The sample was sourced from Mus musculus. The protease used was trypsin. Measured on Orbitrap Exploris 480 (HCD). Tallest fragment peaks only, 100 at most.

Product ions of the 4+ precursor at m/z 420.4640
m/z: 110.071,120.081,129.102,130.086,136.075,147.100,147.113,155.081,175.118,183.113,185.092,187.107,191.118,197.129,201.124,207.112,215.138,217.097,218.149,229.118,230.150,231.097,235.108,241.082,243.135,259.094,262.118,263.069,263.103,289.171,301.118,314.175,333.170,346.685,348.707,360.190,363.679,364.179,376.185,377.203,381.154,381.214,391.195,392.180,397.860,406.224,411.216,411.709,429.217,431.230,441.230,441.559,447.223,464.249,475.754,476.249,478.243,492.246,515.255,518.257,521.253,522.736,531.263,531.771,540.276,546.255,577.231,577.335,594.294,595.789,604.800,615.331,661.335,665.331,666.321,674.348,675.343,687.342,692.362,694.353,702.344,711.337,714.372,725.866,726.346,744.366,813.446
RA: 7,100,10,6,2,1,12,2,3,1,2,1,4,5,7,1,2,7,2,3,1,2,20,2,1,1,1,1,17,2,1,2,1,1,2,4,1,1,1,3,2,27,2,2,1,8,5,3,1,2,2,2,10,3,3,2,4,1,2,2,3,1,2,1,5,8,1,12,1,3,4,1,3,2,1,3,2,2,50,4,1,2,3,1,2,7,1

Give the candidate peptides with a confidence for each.
1. VEELEEHVSHLTEK 0.99

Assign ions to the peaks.
110.071 [imm. H], 129.102 [y1-H2O], 130.086 [y1-NH3], 147.113 [y1], 201.124 [a2], 229.118 [b2], 314.175 [y5 2+], 377.203 [y3], 441.230 [y11 3+], 475.754 [y8 2+], 531.263 [y9-H2O 2+], 531.771 [y9-NH3 2+], 540.276 [y9 2+], 595.789 [y10-H2O 2+], 604.800 [y10 2+], 661.335 [y11 2+], 702.344 [b12 2+], 714.372 [y6], 725.866 [y12 2+], 813.446 [y7]

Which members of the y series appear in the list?
y1, y3, y5, y6, y7, y8, y9, y10, y11 and y12.

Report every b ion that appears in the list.
b2 and b12.

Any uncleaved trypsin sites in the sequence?
No, none.